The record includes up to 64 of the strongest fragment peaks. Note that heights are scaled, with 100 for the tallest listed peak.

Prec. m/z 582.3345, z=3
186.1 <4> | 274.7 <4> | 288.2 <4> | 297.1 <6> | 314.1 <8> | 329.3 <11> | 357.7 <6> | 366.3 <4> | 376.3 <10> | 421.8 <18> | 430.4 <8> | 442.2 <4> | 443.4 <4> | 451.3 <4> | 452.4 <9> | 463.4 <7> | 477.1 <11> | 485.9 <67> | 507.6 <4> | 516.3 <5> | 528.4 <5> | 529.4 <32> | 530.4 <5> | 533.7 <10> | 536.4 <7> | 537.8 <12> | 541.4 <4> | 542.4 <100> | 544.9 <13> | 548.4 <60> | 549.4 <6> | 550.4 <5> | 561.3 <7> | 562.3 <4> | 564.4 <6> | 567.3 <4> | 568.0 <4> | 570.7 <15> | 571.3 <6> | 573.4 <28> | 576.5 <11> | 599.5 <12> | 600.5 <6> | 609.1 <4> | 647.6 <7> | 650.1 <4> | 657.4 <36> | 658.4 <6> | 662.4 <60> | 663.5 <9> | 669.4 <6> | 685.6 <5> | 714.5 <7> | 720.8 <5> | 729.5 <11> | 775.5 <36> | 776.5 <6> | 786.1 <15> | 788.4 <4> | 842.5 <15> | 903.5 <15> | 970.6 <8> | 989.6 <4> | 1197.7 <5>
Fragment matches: y2 +LR = 288.2; y3 +Y = 451.3; y4 +P = 548.4; y4^2 = 274.7; y5 +N = 662.4; y6 +L = 775.5; y7 +Q = 903.5; y7^2 = 452.4; y8^2 +Q = 516.3; y9^2 +G = 544.9; y10^2 +Q = 609.1; b2 +(tmt)-SL = 430.4; b3 +V = 529.4; b4 +Q = 657.4; b4^2 = 329.3; b5 +G = 714.5; b6 +Q = 842.5; b6^2 = 421.8; b7 +Q = 970.6; b7^2 = 485.9; b8^2 +L = 542.4; b9 +N = 1197.7; b9^2 = 599.5; b11^2 +PY = 729.5; b12^2 +L = 786.1; b7-H2O^2 = 477.1; p-H2O^3 = 576.5; y4+i = 549.4; y5+i = 663.5; y6+i = 776.5
Sequence: (tmt)-SLVQGQQLNPYLR (confidence 0.99)
Mods: a TMT 6/10/11-plex tag on the N-terminus
Chemical formula: C75[13C]4H130N21[15N]O22
Theoretical neutral mass: 1743.9835 Da
Matched intensity: 73%
Backbone bonds with an ion: 11 of 12
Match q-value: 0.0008
Termini: one end was not made by the enzyme
Residues the ladder does not order: S1-L2

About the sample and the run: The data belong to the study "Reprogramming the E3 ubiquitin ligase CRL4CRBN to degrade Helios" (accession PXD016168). The biological source of the sample is Homo sapiens. Experimental condition: run type: fraction series; strain: Jurkat; material: cells; health: T-cell acute lymphoblastic leukemia cell line; time: 4 hours; tmt channels: vehicle (DMSO) x3, ALV1 1 µM, ALV2 1 µM; fraction: 24. The protein sample was treated with trypsin for digestion. Mass spectrometer: Orbitrap Fusion Lumos. Fragmentation method: CID. Low-resolution MS/MS; allow 0.5 m/z on fragment masses.